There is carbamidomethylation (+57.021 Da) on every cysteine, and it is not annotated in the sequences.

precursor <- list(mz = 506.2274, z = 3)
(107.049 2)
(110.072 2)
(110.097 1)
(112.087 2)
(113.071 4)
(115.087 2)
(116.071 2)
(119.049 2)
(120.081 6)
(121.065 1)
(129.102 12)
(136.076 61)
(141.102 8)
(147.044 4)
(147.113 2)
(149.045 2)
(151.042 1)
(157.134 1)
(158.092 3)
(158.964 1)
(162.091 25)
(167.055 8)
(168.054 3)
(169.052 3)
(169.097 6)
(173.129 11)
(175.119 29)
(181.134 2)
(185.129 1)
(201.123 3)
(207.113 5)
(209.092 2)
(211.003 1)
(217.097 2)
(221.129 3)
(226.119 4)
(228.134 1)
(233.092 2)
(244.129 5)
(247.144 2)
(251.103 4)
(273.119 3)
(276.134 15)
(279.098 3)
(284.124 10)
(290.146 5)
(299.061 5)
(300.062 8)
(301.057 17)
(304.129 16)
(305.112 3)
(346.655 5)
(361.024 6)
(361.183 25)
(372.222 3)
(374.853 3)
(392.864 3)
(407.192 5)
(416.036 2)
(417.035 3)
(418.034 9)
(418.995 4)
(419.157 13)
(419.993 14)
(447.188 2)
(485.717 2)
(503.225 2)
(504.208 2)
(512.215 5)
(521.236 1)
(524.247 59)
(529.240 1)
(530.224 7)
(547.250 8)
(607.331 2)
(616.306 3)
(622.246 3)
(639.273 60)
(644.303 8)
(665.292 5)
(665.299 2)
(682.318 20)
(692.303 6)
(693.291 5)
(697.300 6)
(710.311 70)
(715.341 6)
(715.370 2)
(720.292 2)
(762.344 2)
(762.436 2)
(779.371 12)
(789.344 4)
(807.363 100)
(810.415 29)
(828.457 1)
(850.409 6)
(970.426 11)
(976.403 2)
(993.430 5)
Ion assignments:
112.087,immonium R-17
136.076,immonium Y
141.102,int. PA-28
158.092,y1-17
162.091,a1
169.097,int. PA
175.119,y1
244.129,int. DK
251.103,int. DY-28
273.119,y2-17
276.134,a2
279.098,int. DY
284.124,int. PAD
290.146,y2
304.129,b2
346.655,b5-18(2+)
361.183,y3
407.192,int. DKY
419.157,b3
447.188,int. YPAD
485.717,y8(2+)
521.236,int. NDKY
524.247,y4
529.240,b4-18
530.224,b4-17
547.250,b4
622.246,y5-17
639.273,y5
682.318,a5
692.303,b5-18
693.291,b5-17
710.311,b5
779.371,a6
807.363,b6
970.426,y8
976.403,b8-17
993.430,b8
ID: [+26.0157]-YNDKYPADYADR
Reliability: 0.90
Other candidates: none close
Modifications: an acetaldehyde adduct on the N-terminus; Calculated mass: 1515.6630 Da; Mass error: -1.7 ppm; Explained intensity: 70%; Bond coverage: 10 of 11; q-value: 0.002; From protein: Uncharacterized protein (NVIE_016740, A0A060HS03); Protein's organism: Nitrososphaera viennensis

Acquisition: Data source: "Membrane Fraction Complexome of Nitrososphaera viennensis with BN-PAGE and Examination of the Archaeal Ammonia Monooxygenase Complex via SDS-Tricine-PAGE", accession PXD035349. Species: Nitrososphaera viennensis EN76. Conditions of this sample: strain: EN76; material: membrane fraction; medium: freshwater medium with ammonium chloride and pyruvate; setting: continuous bioreactor culture; extract: n-dodecyl-beta-D-maltoside solubilised membrane proteins, gel bands. Digestion was done with trypsin. Run on Q Exactive HF. Charge deconvolution was applied to those fragments whose charge was readable.